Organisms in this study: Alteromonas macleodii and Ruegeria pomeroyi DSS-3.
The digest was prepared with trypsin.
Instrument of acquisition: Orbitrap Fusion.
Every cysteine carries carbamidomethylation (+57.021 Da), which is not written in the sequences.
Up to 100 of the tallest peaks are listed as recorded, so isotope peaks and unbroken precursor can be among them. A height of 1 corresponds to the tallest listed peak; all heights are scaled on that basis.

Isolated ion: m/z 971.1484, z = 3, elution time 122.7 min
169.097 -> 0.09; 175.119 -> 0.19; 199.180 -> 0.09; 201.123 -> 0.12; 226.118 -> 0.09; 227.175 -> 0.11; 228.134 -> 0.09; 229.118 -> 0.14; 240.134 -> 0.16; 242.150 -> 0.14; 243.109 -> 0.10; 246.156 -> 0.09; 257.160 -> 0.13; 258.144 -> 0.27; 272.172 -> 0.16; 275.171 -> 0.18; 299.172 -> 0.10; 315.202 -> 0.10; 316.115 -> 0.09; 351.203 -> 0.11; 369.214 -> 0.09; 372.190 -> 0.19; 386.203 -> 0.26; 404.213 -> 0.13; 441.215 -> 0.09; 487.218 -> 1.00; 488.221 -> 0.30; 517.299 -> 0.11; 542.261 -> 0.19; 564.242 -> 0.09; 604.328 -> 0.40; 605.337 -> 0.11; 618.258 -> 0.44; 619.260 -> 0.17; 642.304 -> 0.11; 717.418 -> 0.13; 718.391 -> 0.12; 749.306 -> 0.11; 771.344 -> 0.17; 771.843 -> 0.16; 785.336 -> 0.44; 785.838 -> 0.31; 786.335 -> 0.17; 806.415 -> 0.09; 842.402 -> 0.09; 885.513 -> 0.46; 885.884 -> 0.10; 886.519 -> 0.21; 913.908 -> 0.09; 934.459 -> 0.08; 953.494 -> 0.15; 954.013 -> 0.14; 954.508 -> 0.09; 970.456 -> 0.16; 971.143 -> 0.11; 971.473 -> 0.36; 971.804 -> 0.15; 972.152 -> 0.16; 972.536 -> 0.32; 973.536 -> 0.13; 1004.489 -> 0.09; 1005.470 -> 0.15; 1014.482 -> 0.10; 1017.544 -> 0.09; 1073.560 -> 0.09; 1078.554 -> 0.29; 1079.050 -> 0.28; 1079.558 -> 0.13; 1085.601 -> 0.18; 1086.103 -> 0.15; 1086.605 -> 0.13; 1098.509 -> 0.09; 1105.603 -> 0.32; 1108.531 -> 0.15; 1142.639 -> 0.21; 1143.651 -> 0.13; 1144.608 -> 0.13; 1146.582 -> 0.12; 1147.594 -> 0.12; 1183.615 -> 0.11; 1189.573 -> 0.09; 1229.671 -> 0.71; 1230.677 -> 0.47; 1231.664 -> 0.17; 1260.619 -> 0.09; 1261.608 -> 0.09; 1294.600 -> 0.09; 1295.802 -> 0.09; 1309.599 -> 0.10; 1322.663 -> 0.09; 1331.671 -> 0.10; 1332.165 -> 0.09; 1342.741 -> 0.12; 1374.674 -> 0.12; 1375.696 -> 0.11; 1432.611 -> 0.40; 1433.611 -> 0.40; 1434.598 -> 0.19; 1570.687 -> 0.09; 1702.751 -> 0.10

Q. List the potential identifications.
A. (pyro)-QFLDMMEKPDVDHISGLSPAISIEQK
Match confidence: 99%

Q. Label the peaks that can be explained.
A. 169.10 PA internal, 201.12 IS internal, 229.12 LD internal, 257.16 y2-H2O, 258.14 y2-NH3, 275.17 y2, 369.21 LSPA internal, 372.19 b3, 386.20 y3-H2O, 404.21 y3, 487.22 b4, 488.22 b4 isotope, 517.30 y4, 564.24 PDVDH internal, 604.33 y5, 605.34 y5 isotope, 618.26 b5, 619.26 b5 isotope, 717.42 y6, 749.31 b6, 785.34 b13++, 785.84 b13++ isotope, 786.34 b13++ 2nd isotope, 885.51 y8, 886.52 y8 isotope, 913.91 b16++, 953.49 y18++, 971.14 precursor+++, 971.47 precursor+++ isotope, 971.80 precursor+++ 2nd isotope, 1017.54 y19++, 1073.56 y20-NH3++, 1142.64 y11, 1143.65 y11 isotope, 1229.67 y12, 1230.68 y12 isotope, 1342.74 y13, 1432.61 b12, 1433.61 b12 isotope

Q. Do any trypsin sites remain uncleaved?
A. Zero missed sites.

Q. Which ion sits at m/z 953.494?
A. Peak m/z 953.494 -> y18++: the last 18 residues (PDVDHISGLSPAISIEQK), charge 2+.

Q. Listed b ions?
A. b3, b4, b5, b6, b12, b13 and b16.